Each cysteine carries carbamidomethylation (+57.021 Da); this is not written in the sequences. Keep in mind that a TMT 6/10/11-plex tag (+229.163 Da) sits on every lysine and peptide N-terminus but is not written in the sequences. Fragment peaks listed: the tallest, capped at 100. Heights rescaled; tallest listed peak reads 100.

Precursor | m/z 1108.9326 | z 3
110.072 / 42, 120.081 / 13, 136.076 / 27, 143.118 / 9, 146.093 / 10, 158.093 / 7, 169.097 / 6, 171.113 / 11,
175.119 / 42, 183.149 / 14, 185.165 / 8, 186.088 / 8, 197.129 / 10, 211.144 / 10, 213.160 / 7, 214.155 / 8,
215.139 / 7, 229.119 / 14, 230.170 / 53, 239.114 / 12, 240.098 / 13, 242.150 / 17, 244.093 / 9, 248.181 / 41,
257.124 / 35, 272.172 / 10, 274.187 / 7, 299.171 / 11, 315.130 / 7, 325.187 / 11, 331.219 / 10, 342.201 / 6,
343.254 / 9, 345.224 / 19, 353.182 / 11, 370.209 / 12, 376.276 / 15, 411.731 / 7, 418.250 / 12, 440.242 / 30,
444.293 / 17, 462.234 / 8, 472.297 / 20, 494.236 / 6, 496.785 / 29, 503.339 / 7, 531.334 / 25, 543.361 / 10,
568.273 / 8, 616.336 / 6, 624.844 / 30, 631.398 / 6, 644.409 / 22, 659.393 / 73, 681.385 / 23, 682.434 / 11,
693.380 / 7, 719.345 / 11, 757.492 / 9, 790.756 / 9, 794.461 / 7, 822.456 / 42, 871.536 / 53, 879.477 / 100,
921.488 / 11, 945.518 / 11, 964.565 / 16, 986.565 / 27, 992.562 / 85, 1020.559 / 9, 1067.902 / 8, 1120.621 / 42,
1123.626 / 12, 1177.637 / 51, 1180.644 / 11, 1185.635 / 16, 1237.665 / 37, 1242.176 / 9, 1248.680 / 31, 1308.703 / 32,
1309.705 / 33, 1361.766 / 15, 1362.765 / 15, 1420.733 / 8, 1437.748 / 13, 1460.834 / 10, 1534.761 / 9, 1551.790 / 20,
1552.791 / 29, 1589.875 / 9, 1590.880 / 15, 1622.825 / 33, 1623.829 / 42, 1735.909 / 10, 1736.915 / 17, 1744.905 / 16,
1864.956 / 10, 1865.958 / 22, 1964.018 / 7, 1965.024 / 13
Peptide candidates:
- TSLQYGIQQLVEIANEAGGHDNITVVAVR (0.99)
Modified residues: only the fixed ones; Chemical formula: C142[13C]4H239N40[15N]O47; Calculated mass: 3323.7677 Da; Precursor mass error: +2.5 ppm; Explained intensity: 73%; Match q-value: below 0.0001; Measured neutral mass: 3323.776 Da
Fragment annotation:
b6	879.477
b7	992.562
b4	659.393
tag ion	230.170
y8	871.536
b8	1120.621
y16 isotope	1623.829
b5	822.456
imm(H)	110.072
y1	175.119
y12	1237.665
int. QQ	257.124
y16	1622.825
y13 isotope	1309.705
y13	1308.703
b9	1248.680
y15 isotope	1552.791
imm(Y)	136.076
y9	986.565
b3	531.334
y6	644.409
y18 isotope	1865.958
y15	1551.790
y3	345.224
y4	444.293
int. LQ	242.150
y17 isotope	1736.915
a7	964.565
b10 isotope	1362.765
b12 isotope	1590.880
b10	1361.766
int. VE	229.119
y19 isotope	1965.024
y14	1437.748
y10	1123.626
int. IQQ	370.209
b2	418.250
int. GIQ	299.171
y11	1180.644
int. GI	171.113
y18	1864.956
b1	331.219
b11	1460.834
y5	543.361
y17	1735.909
int. IT-H2O	197.129
y7	757.492
int. GI-CO	143.118
b12	1589.875
y15-NH3	1534.761
int. NE	244.093
int. LQYG	462.234
int. LQ-CO	214.155
int. AN	186.088
int. LV-CO	185.165
int. LV	213.160
int. IT	215.139
int. ANE	315.130
y1-NH3	158.093
a3	503.339
y19	1964.018
a5	794.461
y2	274.187
a4	631.398
int. LVE	342.201

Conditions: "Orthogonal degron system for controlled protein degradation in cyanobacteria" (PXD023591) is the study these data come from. Taxonomy: Synechococcus elongatus PCC 7942 = FACHB-805. The study installs and optimizes an orthogonal degron system for inducible, controlled protein degradation in the cyanobacterium Synechococcus elongatus PCC 7942. Proteome-wide effects were assessed by TMT-labelled quantitative proteomics comparing uninduced cultures with cultures induced for 2 h and 4 h, three replicates each, all multiplexed in one run. Sample details: strain: PCC 7942; method: TMT labelling, nanoLC-MS/MS Q Exactive HF-X, HCD DDA; mixed conditions: uninduced, 2 h induced, 4 h induced degron system (3 replicates each). Proteins were cut into peptides with trypsin.